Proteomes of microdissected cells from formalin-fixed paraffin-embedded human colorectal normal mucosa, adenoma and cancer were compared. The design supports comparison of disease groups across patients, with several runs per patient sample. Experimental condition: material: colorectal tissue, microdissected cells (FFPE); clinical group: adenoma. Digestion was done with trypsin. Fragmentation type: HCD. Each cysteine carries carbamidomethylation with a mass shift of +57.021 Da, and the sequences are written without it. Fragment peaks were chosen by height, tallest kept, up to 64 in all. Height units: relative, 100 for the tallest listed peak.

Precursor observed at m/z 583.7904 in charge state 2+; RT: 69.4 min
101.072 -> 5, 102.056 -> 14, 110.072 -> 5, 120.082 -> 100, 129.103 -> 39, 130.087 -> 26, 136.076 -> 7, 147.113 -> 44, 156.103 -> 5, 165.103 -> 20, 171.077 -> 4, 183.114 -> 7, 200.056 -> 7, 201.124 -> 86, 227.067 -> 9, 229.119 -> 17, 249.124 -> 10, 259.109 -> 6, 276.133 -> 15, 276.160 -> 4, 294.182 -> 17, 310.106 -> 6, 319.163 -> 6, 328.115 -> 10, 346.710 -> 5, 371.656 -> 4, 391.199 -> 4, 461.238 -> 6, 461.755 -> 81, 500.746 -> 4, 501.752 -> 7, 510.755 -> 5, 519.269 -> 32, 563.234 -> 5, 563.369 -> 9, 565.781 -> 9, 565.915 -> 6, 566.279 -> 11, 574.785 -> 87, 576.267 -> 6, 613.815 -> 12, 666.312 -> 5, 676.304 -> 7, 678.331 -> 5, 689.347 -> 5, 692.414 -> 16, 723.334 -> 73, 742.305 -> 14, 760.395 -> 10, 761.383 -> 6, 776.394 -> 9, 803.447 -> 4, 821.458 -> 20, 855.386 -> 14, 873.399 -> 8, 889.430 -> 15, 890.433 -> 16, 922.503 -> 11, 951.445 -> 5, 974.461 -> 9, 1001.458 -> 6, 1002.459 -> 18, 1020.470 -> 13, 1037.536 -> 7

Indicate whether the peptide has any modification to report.
Yes - deamidation on N2.

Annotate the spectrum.
y1 +K at 147.113; y2 +F at 294.182; y4 +RL at 563.369; y5 +E at 692.414; y5^2 at 346.710; y6 +E at 821.458; y7 +T at 922.503; y7^2 at 461.755; y8 +N[Deamidated] at 1037.536; y8^2 at 519.269; b7 at 873.399; b8 +F at 1020.470; y1-18 at 129.103; y1-17 at 130.087; y6-18 at 803.447; y8-17^2 at 510.755; b2-18 at 227.067; b3-18 at 328.115; b6-18 at 742.305; b6-18^2 at 371.656; b7-18 at 855.386; b8-18 at 1002.459; a1 at 102.056; prec-18^2 at 574.785; immonium F at 120.082

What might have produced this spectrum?
EN[Deamidated]TEERLFK
Posterior probability: 99%
Alternatives: nothing close

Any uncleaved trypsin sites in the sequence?
The missed-cleavage count is 1, with no cut after R6.

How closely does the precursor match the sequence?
+4.1 ppm, based on a calculated m/z of 583.7880.

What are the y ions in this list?
y1, y2, y4, y5, y6, y7 and y8.

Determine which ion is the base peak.
The m/z 120.082 peak is immonium F, meaning the immonium ion of phenylalanine.